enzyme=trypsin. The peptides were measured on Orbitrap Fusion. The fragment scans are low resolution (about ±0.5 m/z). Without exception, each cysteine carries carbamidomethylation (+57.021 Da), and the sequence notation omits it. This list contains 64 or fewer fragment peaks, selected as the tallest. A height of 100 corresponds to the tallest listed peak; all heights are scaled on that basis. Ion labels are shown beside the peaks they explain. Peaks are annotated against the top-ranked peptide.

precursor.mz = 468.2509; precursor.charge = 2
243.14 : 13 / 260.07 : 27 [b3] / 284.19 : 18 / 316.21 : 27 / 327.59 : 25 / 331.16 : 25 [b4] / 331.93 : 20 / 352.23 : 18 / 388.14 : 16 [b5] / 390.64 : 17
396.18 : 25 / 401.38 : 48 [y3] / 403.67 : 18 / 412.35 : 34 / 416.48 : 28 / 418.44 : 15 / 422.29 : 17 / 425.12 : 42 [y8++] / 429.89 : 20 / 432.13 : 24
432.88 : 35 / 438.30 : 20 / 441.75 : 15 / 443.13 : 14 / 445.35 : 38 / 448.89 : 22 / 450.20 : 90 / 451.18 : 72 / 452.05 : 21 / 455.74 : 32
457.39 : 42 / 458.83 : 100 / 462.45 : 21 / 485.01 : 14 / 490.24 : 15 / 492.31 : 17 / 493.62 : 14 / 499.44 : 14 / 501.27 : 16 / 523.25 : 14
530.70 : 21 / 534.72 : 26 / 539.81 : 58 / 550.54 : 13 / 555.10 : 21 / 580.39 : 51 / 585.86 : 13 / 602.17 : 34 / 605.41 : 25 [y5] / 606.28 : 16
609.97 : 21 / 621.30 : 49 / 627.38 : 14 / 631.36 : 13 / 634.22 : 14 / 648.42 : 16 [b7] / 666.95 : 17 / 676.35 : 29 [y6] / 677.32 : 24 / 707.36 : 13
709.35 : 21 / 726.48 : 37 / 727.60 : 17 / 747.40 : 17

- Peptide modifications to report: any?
  No, nothing to report.

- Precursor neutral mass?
  934.487 Da. Working: subtract the proton mass 1.00728 from the m/z, then multiply by 2.

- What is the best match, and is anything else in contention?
  SGDAGFILR
Estimated confidence: firm

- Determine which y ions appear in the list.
  y3, y5, y6 and y8.

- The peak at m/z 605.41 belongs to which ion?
  Peak m/z 605.41 -> y5: the last 5 residues (GFILR), charge 1+.